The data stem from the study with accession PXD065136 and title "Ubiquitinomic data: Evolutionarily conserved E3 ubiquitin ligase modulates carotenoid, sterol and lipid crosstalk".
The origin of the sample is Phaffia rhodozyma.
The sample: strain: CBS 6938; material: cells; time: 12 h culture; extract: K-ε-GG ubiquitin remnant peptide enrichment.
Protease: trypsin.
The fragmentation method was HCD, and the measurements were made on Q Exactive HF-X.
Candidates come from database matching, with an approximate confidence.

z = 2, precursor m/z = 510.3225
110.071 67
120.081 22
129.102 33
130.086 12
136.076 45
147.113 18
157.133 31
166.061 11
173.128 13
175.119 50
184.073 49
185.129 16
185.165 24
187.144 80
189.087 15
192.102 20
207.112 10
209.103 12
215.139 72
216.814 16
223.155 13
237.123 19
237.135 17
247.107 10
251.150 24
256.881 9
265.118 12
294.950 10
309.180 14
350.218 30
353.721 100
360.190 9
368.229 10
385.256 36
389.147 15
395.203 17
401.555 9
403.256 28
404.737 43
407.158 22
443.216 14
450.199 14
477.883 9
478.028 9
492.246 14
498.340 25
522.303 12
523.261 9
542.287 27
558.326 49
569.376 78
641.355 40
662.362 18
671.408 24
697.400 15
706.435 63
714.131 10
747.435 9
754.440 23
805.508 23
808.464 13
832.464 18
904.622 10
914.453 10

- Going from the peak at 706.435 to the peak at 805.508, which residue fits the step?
  The separation is 99.073, consistent with valine (V) at residue mass 99.068.

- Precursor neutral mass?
  It comes to 1018.630 Da, via (m/z − 1.00728) × 2.

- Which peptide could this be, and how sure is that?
  * TLVHAIPIR, very high

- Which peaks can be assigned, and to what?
  immonium H = 110.071 | AI-CO internal = 157.133 | y1 = 175.119 | AI internal = 185.129 | a2 = 187.144 | HA internal = 209.103 | b2 = 215.139 | VH internal = 237.135 | y6++ = 353.721 | y3-NH3 = 368.229 | y3 = 385.256 | y7++ = 403.256 | y4 = 498.340 | b5 = 522.303 | y5 = 569.376 | y6 = 706.435 | y7 = 805.508
Another precursor seems to contribute: VLHLPAVGSK (2+, m/z 510.81): y1 = 147.113 | b3 = 350.218 | y6 = 558.326 | y7 = 671.408 | y8 = 808.464